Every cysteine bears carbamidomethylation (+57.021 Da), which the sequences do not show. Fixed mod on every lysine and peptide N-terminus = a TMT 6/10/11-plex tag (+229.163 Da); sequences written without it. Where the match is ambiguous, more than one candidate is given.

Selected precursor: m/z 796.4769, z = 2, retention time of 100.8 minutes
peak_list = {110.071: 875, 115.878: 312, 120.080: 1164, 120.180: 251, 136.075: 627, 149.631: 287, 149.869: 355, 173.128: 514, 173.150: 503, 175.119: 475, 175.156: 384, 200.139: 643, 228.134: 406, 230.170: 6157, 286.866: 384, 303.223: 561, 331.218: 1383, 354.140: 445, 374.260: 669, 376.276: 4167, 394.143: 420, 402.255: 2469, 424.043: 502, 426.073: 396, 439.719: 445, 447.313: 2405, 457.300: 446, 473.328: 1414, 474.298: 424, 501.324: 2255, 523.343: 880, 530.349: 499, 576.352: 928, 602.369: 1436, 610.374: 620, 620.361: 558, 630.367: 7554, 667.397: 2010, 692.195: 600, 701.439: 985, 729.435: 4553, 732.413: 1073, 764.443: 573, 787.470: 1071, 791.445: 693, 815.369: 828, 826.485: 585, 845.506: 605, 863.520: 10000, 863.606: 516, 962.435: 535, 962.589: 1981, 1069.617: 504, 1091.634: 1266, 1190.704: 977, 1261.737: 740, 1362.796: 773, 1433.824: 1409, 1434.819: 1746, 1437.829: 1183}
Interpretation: TAVEVPVGSFK
Posterior probability: 99%
Mods: only the fixed ones
Formula: C68[13C]8H124N14[15N]2O20
Mass error: +0.4 ppm
Explained intensity: 71%
Bond coverage: 10 of 10
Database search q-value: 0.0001
Taxon: Felis catus
Observed mass: 1590.939 Da
Residues the ladder does not order: none
Ions assigned:
863.52 → y6
630.37 → b4
230.17 → tag ion
729.44 → b5
376.28 → y1
402.26 → b2
501.32 → b3
667.40 → y4
962.59 → y7
602.37 → a4
473.33 → a3
331.22 → b1
1091.63 → y8
120.08 → imm(F)
787.47 → parent-H2O^2
701.44 → a5
1190.70 → y9
523.34 → y2
1261.74 → y10
374.26 → a2
610.37 → y3
845.51 → y6-H2O
826.49 → b6
303.22 → a1
1069.62 → b9

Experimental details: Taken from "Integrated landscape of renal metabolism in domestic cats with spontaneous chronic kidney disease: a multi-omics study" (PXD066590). The sample under study is from Felis catus. Sample details: material: kidney medulla. The peptides result from digestion with trypsin. Run on Orbitrap Fusion Lumos.